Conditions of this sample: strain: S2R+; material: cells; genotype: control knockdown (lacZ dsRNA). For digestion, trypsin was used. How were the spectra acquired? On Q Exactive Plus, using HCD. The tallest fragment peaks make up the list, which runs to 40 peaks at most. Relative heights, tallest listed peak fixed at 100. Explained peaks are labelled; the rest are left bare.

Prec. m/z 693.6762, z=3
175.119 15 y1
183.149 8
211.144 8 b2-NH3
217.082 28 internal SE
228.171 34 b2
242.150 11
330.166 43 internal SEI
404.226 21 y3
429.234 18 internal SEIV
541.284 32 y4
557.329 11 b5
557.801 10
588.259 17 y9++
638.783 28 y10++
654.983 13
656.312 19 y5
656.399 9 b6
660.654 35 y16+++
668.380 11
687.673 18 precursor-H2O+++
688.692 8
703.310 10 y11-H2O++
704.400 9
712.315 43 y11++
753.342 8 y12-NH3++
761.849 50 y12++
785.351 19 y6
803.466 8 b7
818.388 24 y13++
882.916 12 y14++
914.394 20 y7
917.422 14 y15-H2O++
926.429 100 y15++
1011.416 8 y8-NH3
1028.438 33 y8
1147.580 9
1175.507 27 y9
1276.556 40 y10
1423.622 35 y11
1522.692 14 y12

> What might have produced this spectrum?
{"VKSEIVFTFNEEDHTQR": 0.99}